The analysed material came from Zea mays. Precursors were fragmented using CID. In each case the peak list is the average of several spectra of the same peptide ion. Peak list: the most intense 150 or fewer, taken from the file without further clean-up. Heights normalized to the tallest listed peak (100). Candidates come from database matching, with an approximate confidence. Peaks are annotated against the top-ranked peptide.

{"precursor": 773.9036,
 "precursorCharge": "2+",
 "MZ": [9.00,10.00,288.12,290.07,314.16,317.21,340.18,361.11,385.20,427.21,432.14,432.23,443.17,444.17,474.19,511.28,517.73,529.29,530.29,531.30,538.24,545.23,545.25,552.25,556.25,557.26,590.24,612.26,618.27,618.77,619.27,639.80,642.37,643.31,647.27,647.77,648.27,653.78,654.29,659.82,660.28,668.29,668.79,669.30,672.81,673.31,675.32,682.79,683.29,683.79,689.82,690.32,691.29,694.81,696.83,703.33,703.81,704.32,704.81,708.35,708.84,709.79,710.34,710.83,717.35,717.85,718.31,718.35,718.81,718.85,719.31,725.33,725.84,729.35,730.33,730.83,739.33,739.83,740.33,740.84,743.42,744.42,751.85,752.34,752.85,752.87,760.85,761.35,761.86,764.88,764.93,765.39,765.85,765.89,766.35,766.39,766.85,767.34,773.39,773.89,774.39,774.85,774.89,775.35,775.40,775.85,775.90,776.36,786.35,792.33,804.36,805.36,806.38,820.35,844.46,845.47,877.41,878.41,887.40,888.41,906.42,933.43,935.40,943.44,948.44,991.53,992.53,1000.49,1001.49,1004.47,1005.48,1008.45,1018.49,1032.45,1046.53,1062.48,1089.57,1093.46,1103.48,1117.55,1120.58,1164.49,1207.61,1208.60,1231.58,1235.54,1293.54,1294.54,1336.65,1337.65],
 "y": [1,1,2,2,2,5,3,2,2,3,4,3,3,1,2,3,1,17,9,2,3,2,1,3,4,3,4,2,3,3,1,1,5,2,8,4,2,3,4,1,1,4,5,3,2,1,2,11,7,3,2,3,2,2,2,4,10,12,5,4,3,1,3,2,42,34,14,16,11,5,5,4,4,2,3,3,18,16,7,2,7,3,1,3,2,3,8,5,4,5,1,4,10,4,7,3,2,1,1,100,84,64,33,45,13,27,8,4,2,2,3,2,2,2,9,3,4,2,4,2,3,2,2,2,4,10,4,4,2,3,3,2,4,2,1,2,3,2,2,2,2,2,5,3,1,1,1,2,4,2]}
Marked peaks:
y3 317.21
y4 432.23
y5 529.29
y6 642.37
y7 743.42
y8 844.46
y9 991.53
y12 1336.65
y13++ 717.35
b3 340.18
b4 427.21
b5 556.25
b7 804.36
b9 1018.49
y12-H2O++ 659.82
y13-H2O++ 708.35
b5-H2O 538.24
b7-H2O 786.35
b8-H2O 887.40
b9-H2O 1000.49
precursor-H2O++ 764.88
precursor++ 773.89
int PESE 443.17
int PESEF 590.24
int PESEFT 691.29
int PESE iso1 444.17
y5 iso1 530.29
y5 iso2 531.30
b5 iso1 557.26
y13-H2O++ iso1 708.84
y13++ iso1 717.85
y13++ iso2 718.35
y13++ iso3 718.85
y7 iso1 744.42
precursor-H2O++ iso1 765.39
precursor-H2O++ iso2 765.89
precursor-H2O++ iso3 766.39
precursor++ iso1 774.39
precursor++ iso2 774.89
precursor++ iso3 775.40
b7 iso1 805.36
b7 iso2 806.38
y8 iso1 845.47
b8-H2O iso1 888.41
y9 iso1 992.53
b9-H2O iso1 1001.49
y12 iso1 1337.65
Likeliest peptide: IPESEFTTLPN[+0.9840]GLK - near certain
Modified residues: deamidation on N11
Elemental formula: C70H111N15O24
Calculated mass: 1545.7926 Da
Share of listed intensity explained: 50%
Cleavages seen: 11 of 13
Order not shown by the fragments: G12-K14